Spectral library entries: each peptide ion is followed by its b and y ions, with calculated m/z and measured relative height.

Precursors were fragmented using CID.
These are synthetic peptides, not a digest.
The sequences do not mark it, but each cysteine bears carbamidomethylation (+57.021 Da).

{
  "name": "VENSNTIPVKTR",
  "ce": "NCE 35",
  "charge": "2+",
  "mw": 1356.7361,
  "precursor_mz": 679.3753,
  "mzs": [229.1183,276.1666,343.1612,404.2616,430.1932,464.7823,503.3300,508.2984,544.2361,565.3198,592.3195,600.3828,629.8411,645.2839,713.4669,758.3679,814.5145,928.5574,954.4891,1015.5895,1082.5841,1129.6324,1183.6317],
  "intensities": [4,4,3,7,4,1,3,8,4,61,5,100,13,4,14,7,20,11,4,8,3,8,5],
  "ion": ["b2","y2","b3","y3","b4","y8^2+","y4","y9^2+","b5","y10^2+","b11^2+","y5","y11^2+","b6","y6","b7","y7","y8","b9","y9","b10","y10","b11"]
}

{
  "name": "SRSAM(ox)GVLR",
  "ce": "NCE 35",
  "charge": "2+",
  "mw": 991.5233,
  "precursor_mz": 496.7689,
  "mzs": [175.1190,288.2030,331.1725,331.6863,444.2929,549.2449,662.3654,705.3348,818.4189],
  "intensities": [26,57,74,9,100,61,70,9,9],
  "ion": ["y1","y2","b3","y6^2+","y4","b5","y6","b7","b8"]
}

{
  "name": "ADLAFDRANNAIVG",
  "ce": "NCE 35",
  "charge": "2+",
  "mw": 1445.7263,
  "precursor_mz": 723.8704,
  "mzs": [288.1918,407.7301,544.7596,580.2782,587.3148,636.8202,658.3519,686.3544,688.3519,789.3890,860.4261,929.4799,974.4690,1088.5120,1159.5491,1272.6332],
  "intensities": [2,1,2,40,1,100,1,68,3,2,2,1,3,4,11,14],
  "ion": ["y3","y8^2+","b10^2+","b11^2+","y6","b12^2+","y7","b13^2+","y13^2+","b7","b8","y9","b9","b10","b11","b12"]
}

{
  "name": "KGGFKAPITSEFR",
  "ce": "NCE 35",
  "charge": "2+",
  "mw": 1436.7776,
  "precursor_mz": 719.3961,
  "mzs": [322.1874,390.2136,425.2269,460.7455,518.3085,538.2620,558.8060,589.3456,598.3271,626.8379,632.3402,639.3097,655.3486,686.3984,752.3937,799.4825,849.4465,900.5302,920.4836,987.5622,1048.5786,1116.6047,1195.6470,1252.6685,1263.6732,1309.6899],
  "intensities": [19,9,1,11,19,3,2,13,3,6,4,6,46,8,2,3,100,2,55,1,16,22,3,1,4,5],
  "ion": ["y2","b4","y7^2+","y8^2+","b5","y4","b11^2+","b6","y10^2+","y11^2+","b12^2+","y5","y12^2+","b7","y6","b8","y7","b9","y8","b10","y9","b11","y10","y11","b12","y12"]
}

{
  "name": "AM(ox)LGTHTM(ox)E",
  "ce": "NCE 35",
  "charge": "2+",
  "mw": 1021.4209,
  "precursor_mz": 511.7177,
  "mzs": [219.0798,295.0958,314.1496,332.1638,364.6734,389.1853,396.1435,402.6815,438.1911,476.1992,490.2330,533.2025,627.2919,634.2501,691.2715,728.3396,804.3557,875.3750],
  "intensities": [48,5,1,21,1,4,12,4,35,19,16,8,8,10,68,5,100,8],
  "ion": ["b2","y2","b6^2+","b3","b7^2+","b4","y3","y7^2+","b8^2+","y8^2+","b5","y4","b6","y5","y6","b7","y7","b8"]
}